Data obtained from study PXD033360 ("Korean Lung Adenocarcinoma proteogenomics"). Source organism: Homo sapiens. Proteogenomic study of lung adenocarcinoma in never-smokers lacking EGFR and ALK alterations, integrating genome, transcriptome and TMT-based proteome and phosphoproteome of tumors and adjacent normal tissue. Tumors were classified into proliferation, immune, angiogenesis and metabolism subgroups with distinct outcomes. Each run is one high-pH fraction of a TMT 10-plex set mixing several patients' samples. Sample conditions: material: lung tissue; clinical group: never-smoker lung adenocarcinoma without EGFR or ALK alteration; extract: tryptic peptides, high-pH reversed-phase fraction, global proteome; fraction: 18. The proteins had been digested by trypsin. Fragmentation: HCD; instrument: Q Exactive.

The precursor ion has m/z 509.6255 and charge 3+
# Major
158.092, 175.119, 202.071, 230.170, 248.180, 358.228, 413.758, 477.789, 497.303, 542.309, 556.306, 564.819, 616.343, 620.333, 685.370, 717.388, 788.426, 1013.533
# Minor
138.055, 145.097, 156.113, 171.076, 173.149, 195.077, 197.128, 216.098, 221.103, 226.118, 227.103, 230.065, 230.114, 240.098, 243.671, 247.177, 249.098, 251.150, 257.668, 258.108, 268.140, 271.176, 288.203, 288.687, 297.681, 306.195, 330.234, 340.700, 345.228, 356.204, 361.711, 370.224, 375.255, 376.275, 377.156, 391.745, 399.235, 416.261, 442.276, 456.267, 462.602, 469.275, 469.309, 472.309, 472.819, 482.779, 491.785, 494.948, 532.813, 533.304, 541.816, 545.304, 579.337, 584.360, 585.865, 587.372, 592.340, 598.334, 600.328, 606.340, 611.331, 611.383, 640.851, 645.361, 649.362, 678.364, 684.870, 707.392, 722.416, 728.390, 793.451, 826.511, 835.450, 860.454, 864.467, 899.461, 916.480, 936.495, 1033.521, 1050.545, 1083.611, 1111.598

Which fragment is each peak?
175.119: y1
288.203: y2
416.261: y3
545.304: y4
616.343: y5
717.388: y6
788.426: y7
916.480: y8
1013.533: y9
358.228: b1
257.668: b2^2
611.383: b3
306.195: b3^2
370.224: b4^2
456.267: b6^2
491.785: b7^2
1111.598: b8
556.306: b8^2
620.333: b9^2
158.092: y1-NH3
271.176: y2-NH3
399.235: y3-NH3
598.334: y5-H2O
899.461: y8-NH3
497.303: b2-NH3
297.681: b3-NH3^2
722.416: b4-NH3
361.711: b4-NH3^2
793.451: b5-NH3
482.779: b7-H2O^2
611.331: b9-H2O^2
330.234: a1
1083.611: a8
226.118: PQ internal
230.114: EQ-CO internal
240.098: EQ-H2O internal
258.108: EQ internal
230.170: whole tag

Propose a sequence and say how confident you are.
[TMT6plex]-QRPQATAEQIR (confidence 99%)

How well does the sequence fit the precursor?
The calculated m/z comes out at 509.6249, for an error of +1.2 ppm.

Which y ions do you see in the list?
y1, y2, y3, y4, y5, y6, y7, y8 and y9.

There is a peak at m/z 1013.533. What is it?
What appears at m/z 1013.533 is y9, namely the last 9 residues (PQATAEQIR), charge 1+.

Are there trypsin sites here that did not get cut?
No missed cleavages.